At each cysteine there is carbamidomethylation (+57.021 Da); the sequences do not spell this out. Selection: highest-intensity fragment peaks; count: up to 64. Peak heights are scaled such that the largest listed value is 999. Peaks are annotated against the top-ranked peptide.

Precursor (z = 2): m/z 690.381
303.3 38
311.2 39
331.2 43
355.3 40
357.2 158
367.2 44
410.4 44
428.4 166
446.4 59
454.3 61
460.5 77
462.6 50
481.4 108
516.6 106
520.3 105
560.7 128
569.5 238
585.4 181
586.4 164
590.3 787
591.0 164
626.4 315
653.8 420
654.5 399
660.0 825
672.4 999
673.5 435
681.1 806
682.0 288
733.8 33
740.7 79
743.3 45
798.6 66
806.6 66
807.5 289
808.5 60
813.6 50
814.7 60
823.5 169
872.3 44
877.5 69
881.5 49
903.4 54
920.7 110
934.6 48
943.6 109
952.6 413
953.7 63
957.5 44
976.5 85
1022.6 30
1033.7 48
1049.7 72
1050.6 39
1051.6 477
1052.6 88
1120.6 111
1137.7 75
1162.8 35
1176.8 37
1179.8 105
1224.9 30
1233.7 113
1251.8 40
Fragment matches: 367.2 y3; 481.4 y5; 823.5 y8; 952.6 y9; 1051.6 y10; 1179.8 y11; 590.3 y11^2; 428.4 b4; 798.6 b7; 1176.8 b11; 1233.7 b12; 806.6 y8-NH3; 934.6 y9-H2O; 1033.7 y10-H2O; 311.2 b3-H2O; 410.4 b4-H2O; 681.1 precursor-H2O^2; 953.7 y9 M+1; 1052.6 y10 M+1
Candidates: {"TVKVEQLTGGYGK": 0.99}
Theoretical neutral mass: 1378.7456 Da
Taxon: Staphylococcus aureus
Measured neutral mass: 1378.747 Da
Residues the ladder does not order: T1-V2, Q6-L7

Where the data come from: Organism: Staphylococcus aureus subsp. aureus str. Newman. Sample conditions: strain: Newman; material: cells; medium: chemically defined medium without methionine; treatment: methionine addition after methionine deprivation; dose: 10 mM methionine. Digestion was done with trypsin. MS2 resolution: low (0.5 m/z tolerance).